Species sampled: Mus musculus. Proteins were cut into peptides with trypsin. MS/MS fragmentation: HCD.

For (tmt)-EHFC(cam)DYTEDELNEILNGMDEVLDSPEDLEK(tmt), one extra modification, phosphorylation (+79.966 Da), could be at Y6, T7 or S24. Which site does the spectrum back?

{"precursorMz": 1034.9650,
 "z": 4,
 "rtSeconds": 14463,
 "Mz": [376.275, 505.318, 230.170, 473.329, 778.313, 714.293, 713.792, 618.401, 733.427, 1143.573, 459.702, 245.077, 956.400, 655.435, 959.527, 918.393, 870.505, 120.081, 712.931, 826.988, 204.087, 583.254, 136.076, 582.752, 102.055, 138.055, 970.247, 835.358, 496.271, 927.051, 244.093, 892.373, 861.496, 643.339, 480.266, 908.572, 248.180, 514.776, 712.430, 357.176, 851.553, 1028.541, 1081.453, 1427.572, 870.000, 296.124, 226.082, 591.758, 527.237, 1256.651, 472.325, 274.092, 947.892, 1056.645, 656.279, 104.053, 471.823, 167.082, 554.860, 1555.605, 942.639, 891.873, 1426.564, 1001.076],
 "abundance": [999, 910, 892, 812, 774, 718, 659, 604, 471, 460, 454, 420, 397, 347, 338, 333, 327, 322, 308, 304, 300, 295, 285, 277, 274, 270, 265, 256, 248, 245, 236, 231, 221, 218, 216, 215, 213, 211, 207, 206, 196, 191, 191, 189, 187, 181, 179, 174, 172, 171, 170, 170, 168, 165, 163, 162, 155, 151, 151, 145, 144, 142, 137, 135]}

Judged by b9^2+ at 713.792, b10^2+ at 778.313 and b13^2+ at 956.400, the fit is to S24 and not to T7. It is S24, and not Y6, that fits b9^2+ at 713.792, b10^2+ at 778.313 and b13^2+ at 956.400. Answer: S24 ((tmt)-EHFC(cam)DYTEDELNEILNGMDEVLDS(ph)PEDLEK(tmt)).

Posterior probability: 99%
Ions assigned: 102.06 (Imm-E), 104.05 (Imm-M), 120.08 (Imm-F), 136.08 (Imm-Y), 226.08 (internal NE-H2O), 230.17 (tag ion), 244.09 (internal NE), 245.08 (internal ED), 357.18 (internal ELN), 376.28 (y1), 459.70 (b5^2+), 480.27 (y6^2+), 496.27 (b2), 505.32 (y2), 514.78 (y7-H3PO4^2+), 582.75 (b7-H2O^2+), 583.25 (b7-H2O^2+ isotope), 591.76 (b7^2+), 618.40 (y3), 643.34 (b3), 656.28 (b8^2+), 713.79 (b9^2+), 714.29 (b9^2+ isotope), 733.43 (y4), 778.31 (b10^2+), 891.87 (b12^2+), 892.37 (b12^2+ isotope), 918.39 (b5), 947.89 (b13-NH3^2+), 956.40 (b13^2+), 959.53 (y6), 1028.54 (y7-H3PO4), 1081.45 (b6), 1143.57 (y8-H3PO4), 1256.65 (y9-H3PO4), 1426.56 (b9), 1427.57 (b9 isotope), 1555.61 (b10)